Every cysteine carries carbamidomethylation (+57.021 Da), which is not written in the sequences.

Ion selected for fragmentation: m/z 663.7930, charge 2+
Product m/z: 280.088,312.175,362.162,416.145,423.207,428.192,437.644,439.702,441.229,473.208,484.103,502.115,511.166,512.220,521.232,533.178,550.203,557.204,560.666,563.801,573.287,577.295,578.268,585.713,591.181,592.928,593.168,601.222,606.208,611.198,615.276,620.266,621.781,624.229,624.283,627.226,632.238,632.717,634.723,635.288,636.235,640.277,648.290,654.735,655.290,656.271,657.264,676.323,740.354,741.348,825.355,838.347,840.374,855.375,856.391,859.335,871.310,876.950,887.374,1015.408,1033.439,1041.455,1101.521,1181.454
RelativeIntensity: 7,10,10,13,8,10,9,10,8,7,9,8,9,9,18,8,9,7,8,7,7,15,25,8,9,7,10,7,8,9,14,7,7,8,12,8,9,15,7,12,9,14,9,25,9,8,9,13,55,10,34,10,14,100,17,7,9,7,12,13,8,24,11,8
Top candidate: GDLWDYHQHR (0.99)
Modifications: none | Error: -14.1 ppm | Intensity explained: 38% | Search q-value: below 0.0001 | Observed mass: 1325.571 Da | Termini: one end was not made by the enzyme | Order not fixed by the main ion series: D2-L3, H9-R10
Peak labels:
312.175  y2
362.162  y5-NH3++
423.207  y3-NH3
428.192  y6++
512.220  y7-H2O++
521.232  y7++
577.295  y4
635.288  y9++
655.290  p-NH3++
740.354  y5
838.347  y6-NH3
855.375  y6
887.374  b7
1015.408  b8
1041.455  y7

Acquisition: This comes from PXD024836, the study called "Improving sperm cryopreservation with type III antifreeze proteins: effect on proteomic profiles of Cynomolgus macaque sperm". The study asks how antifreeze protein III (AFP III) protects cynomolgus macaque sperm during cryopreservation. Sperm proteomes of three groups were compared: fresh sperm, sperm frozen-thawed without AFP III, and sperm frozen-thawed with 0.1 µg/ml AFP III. Recorded for this sample: organism: Macaca fascicularis; material: sperm. enzyme=trypsin. MS used: timsTOF Pro.